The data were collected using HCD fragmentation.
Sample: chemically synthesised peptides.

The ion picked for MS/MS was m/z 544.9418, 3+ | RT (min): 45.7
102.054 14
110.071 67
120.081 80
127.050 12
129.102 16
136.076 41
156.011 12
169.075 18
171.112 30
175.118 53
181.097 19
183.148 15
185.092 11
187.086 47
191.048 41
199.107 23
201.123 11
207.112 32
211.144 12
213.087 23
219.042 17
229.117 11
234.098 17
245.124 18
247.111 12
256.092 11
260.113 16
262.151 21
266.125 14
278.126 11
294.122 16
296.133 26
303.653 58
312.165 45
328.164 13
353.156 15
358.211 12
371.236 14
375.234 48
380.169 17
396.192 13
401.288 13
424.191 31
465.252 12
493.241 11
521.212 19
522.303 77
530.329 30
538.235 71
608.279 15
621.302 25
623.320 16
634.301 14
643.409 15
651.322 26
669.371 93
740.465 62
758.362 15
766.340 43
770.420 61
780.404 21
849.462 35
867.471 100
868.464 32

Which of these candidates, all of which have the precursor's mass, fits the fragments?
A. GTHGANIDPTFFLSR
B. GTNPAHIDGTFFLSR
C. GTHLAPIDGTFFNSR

Option: A; peptide: GTHGANIDPTFFLSR. The b and y ion matches total 13 for A, 6 for B and 3 for C.

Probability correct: 0.99
Ion assignments:
- y1, 175.12
- y2, 262.15
- y3, 375.23
- y4, 522.30
- y5, 669.37
- y6, 770.42
- y7, 867.47
- b3, 296.13
- b4, 353.16
- b5, 424.19
- b6, 538.24
- b7, 651.32
- b8, 766.34
- y2-NH3, 245.12
- y3-NH3, 358.21
- y7-H2O, 849.46
- b3-H2O, 278.13
- b6-NH3, 521.21
- a7, 623.32
- int(PT-CO), 171.11
- int(PT-H2O), 181.10
- int(DP-CO), 185.09
- int(PT), 199.11
- int(LS), 201.12
- int(DP), 213.09
- int(ID), 229.12
- int(HGA), 266.13
- int(HGAN), 380.17
- int(TFF), 396.19
- int(PTFF), 493.24
- immonium H, 110.07
- immonium F, 120.08